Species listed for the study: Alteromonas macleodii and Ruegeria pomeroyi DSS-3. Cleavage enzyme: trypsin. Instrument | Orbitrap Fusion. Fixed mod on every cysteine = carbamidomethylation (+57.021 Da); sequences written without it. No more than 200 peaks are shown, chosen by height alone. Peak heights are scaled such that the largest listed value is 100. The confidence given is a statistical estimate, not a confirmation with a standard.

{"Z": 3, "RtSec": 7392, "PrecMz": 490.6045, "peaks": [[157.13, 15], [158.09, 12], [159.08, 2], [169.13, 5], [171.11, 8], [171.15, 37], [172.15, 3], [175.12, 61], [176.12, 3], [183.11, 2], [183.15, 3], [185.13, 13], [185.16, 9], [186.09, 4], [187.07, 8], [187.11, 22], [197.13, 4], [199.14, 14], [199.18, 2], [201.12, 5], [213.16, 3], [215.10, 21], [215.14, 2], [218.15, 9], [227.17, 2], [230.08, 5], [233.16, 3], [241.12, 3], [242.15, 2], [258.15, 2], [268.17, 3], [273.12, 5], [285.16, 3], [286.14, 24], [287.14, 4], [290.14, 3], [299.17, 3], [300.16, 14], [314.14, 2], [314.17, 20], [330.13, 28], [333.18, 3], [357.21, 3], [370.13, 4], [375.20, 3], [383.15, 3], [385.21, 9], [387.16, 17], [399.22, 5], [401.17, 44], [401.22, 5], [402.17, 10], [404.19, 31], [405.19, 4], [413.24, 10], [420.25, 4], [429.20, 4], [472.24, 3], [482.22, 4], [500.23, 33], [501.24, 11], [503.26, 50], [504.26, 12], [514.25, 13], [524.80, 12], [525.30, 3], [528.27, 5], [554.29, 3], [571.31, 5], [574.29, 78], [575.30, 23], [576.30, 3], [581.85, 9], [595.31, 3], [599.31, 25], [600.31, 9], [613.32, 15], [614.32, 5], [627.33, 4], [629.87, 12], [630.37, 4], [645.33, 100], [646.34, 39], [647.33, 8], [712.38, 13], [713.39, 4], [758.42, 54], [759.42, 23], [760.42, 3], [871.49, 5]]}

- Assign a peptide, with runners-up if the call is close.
  VVDVDAILAAVNDR
Estimated confidence: near certain
Not ruled out: n/a

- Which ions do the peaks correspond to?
  157.13,int AI-CO
158.09,y1-NH3
159.08,int DA-CO
171.11,int AV
171.15,a2
172.15,a2 isotope
175.12,y1
176.12,y1 isotope
185.13,int AI
187.07,int DA
187.11,int VD-CO
199.14,b2
199.18,int IL-CO
215.10,int VD
227.17,int IL
230.08,int ND
242.15,int AAV
273.12,y2-NH3
285.16,int AVN
286.14,int VDA
287.14,int VDA isotope
290.14,y2
300.16,int DAI
314.17,b3
330.13,int DVD
387.16,y3-NH3
399.22,int VDAI
401.17,int DVDA
402.17,int DVDA isotope
404.19,y3
405.19,y3 isotope
413.24,b4
429.20,int VDVD
503.26,y4
504.26,y4 isotope
528.27,b5
571.31,a6
574.29,y5
575.30,y5 isotope
576.30,y5 2nd isotope
599.31,b6
600.31,b6 isotope
645.33,y6
646.34,y6 isotope
647.33,y6 2nd isotope
712.38,b7
713.39,b7 isotope
758.42,y7
759.42,y7 isotope
760.42,y7 2nd isotope
871.49,y8

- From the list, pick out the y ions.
  y1, y2, y3, y4, y5, y6, y7 and y8.